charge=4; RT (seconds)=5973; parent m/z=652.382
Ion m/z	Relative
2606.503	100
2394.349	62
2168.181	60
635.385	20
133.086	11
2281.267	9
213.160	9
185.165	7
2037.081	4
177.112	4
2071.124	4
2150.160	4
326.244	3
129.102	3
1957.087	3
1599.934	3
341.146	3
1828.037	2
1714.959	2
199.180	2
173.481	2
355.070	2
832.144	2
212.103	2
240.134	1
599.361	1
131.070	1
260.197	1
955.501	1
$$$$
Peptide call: IVLLPNEIDGLQKLEEKLTAEKL - 90%
Elemental formula: C118H204N28O37
Theoretical neutral mass: 2605.4942 Da
Matched intensity: 83%
Precursor neutral mass: 2605.499 Da
Residues the ladder does not order: I1-V2, G10-E21, K22-L23
Identified fragments: 260.197 (y2); 1599.934 (y14); 1714.959 (y15); 1828.037 (y16); 1957.087 (y17); 2071.124 (y18); 2168.181 (y19); 2281.267 (y20); 2394.349 (y21); 213.160 (b2); 326.244 (b3); 2150.160 (y19-H2O); 185.165 (a2); 2606.503 (precursor); 212.103 (internal PN); 341.146 (internal PNE)

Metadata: The sample material stems from Homo sapiens. Recorded for this sample: run type: fraction series; strain: SK-N-MC expressing HLA-A*02:01; material: cells; health: Ewing sarcoma; treatment: untreated; extract: HLA class I peptides (bb7.2 immunoprecipitation); fraction: 9. No digest: the peptides were measured without adding a protease. Recorded on Orbitrap Fusion.